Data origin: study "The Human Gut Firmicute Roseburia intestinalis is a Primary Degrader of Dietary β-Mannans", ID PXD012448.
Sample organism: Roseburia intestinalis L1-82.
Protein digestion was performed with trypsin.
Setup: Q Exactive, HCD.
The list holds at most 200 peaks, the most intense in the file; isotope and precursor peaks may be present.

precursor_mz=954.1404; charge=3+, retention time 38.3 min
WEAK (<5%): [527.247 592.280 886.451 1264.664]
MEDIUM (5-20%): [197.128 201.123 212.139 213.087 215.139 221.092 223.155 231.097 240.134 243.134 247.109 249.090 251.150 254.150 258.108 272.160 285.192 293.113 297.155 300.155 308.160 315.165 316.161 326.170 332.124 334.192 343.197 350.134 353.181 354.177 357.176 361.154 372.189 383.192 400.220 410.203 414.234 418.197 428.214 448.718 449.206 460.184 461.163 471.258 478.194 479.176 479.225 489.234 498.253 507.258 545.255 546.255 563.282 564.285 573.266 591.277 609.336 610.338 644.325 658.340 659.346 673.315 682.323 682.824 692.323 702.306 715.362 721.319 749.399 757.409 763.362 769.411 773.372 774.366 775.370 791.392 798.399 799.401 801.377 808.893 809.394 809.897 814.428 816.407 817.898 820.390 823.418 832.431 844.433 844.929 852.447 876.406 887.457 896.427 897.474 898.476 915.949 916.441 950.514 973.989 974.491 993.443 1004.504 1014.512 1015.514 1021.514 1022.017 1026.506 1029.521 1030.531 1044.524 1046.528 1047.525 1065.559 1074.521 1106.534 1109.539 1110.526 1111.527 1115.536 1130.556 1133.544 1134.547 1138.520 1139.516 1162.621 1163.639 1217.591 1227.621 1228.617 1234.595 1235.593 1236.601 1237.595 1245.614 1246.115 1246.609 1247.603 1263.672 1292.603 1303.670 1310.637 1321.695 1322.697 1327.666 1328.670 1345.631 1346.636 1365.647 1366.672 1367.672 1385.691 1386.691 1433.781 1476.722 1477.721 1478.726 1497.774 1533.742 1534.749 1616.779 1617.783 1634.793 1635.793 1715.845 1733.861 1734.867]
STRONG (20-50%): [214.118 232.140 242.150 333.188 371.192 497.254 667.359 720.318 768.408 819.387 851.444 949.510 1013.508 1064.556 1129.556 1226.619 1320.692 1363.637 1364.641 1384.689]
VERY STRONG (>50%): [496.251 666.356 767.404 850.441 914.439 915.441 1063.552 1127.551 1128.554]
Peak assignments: 232.140 = y2, 333.188 = y3, 496.251 = y4, 609.336 = y5, 666.356 = y6, 767.404 = y7, 914.439 = y8, 1013.508 = y9, 507.258 = y9++, 1127.551 = y10, 1226.619 = y11, 1327.666 = y12, 1384.689 = y13, 1497.774 = y14, 1021.514 = y19++, 1245.614 = y23++, 1366.672 = y25++, 242.150 = b3, 371.192 = b4, 428.214 = b5, 591.277 = b6, 720.318 = b7, 819.387 = b8, 876.406 = b9, 1004.504 = b10, 1133.544 = b11, 1234.595 = b12, 1363.637 = b13, 682.323 = b13++, 1476.722 = b14, 1533.742 = b15, 1634.793 = b16, 817.898 = b16++, 1733.861 = b17, 973.989 = b19++, 316.161 = y3-NH3, 479.225 = y4-NH3, 850.441 = y8-CH4SO, 896.427 = y8-H2O, 448.718 = y8-H2O++, 449.206 = y8-NH3++, 949.510 = y9-CH4SO, 1063.552 = y10-CH4SO, 1109.539 = y10-H2O, 1110.526 = y10-NH3, 1162.621 = y11-CH4SO, 1263.672 = y12-CH4SO, 1310.637 = y12-NH3, 1320.692 = y13-CH4SO, 1367.672 = y13-NH3, 1433.781 = y14-CH4SO, 353.181 = b4-H2O, 410.203 = b5-H2O, 573.266 = b6-H2O, 702.306 = b7-H2O, 801.377 = b8-H2O, 1115.536 = b11-H2O, 1345.631 = b13-H2O, 673.315 = b13-H2O++, 1616.779 = b16-H2O, 808.893 = b16-H2O++, 1715.845 = b17-H2O, 343.197 = a4, 400.220 = a5, 563.282 = a6, 692.323 = a7, 791.392 = a8, 201.123 = int TV, 213.087 = int ET-H2O, 214.118 = int VN, 215.139 = int LE-CO, 221.092 = int GY, 231.097 = int ET, 243.134 = int LE, 247.109 = int VM(ox), 249.090 = int M(ox)T, 254.150 = int LGT-H2O, 272.160 = int LGT, 285.192 = int VGK, 293.113 = int YE, 297.155 = int GKE-H2O, 300.155 = int GLE, 315.165 = int GKE, 332.124 = int EGY-H2O, 350.134 = int EGY, 357.176 = int GLEG, 361.154 = int NVM(ox), 372.189 = int GTVN, 414.234 = int EVGK, 479.176 = int EGYE, 334.192 = y3 13C, 497.254 = y4 13C, 498.253 = y4 13C2, 564.285 = a6 13C, 592.280 = b6 13C, 610.338 = y5 13C, 667.359 = y6 13C, 682.824 = b13++ 13C, 721.319 = b7 13C, 768.408 = y7 13C, 769.411 = y7 13C2, 809.394 = b16-H2O++ 13C, 809.897 = b16-H2O++ 13C2, 820.390 = b8 13C, 851.444 = y8-CH4SO 13C, 852.447 = y8-CH4SO 13C2, 915.441 = y8 13C, 916.441 = y8 13C2, 950.514 = y9-CH4SO 13C, 974.491 = b19++ 13C, 1014.512 = y9 13C, 1015.514 = y9 13C2, 1022.017 = y19++ 13C, 1064.556 = y10-CH4SO 13C, 1065.559 = y10-CH4SO 13C2, 1111.527 = y10-NH3 13C, 1128.554 = y10 13C, 1129.556 = y10 13C2, 1130.556 = y10 13C3, 1134.547 = b11 13C, 1227.621 = y11 13C, 1228.617 = y11 13C2, 1235.593 = b12 13C, 1236.601 = b12 13C2, 1237.595 = b12 13C3, 1246.115 = y23++ 13C, 1246.609 = y23++ 13C2, 1321.695 = y13-CH4SO 13C, 1322.697 = y13-CH4SO 13C2, 1328.670 = y12 13C, 1346.636 = b13-H2O 13C, 1364.641 = b13 13C, 1365.647 = b13 13C2, 1385.691 = y13 13C, 1386.691 = y13 13C2, 1477.721 = b14 13C, 1478.726 = b14 13C2, 1534.749 = b15 13C, 1617.783 = b16-H2O 13C, 1635.793 = b16 13C, 1734.867 = b17 13C
Possible identities:
  AGLEGYEVGKETELGTVNVM(ox)TGIYTGR, 99%
Elemental formula: C123H198N32O44S; Error: +1.2 ppm; Explained intensity: 85%; Cleavages seen: 24 of 26; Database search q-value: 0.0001; Source protein: Phosphoenolpyruvate carboxykinase (ATP) (pckA, C7GDF5); Location: 33-59; Protein's organism: Roseburia intestinalis; Precursor neutral mass: 2859.399 Da